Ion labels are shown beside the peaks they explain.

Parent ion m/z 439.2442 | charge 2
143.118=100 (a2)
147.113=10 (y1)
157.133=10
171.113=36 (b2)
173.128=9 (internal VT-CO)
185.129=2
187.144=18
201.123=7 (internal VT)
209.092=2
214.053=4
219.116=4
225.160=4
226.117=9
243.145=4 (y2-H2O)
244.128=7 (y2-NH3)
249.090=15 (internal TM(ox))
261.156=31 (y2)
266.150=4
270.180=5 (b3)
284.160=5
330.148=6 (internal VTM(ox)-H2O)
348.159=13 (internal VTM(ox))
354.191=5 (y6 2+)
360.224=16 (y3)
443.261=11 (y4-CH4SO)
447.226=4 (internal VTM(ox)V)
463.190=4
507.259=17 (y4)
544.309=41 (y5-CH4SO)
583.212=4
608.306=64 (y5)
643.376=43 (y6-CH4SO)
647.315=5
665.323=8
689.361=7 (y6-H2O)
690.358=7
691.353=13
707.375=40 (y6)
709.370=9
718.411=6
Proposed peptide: GLVTM(ox)VNK [near certain]
Mods: oxidation on M5 | Elemental formula: C37H68N10O12S | Monoisotopic mass: 876.4739 Da | Share of listed intensity explained: 81% | Bonds covered: 6 of 7 | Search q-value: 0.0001 | Protein: Small ribosomal subunit protein uS15 (rpsO, Q6MMS3) | Taxon: Bdellovibrio bacteriovorus | Observed mass: 876.474 Da | Order not fixed by the main ion series: G1-L2

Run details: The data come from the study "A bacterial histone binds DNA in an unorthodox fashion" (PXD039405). Conditions of this sample: organism: Bdellovibrio bacteriovorus; material: cells; extract: whole cell extract; method: Q Exactive, HCD, 120 min gradient. Proteolysis was carried out with trypsin. Fragment ions were generated by HCD.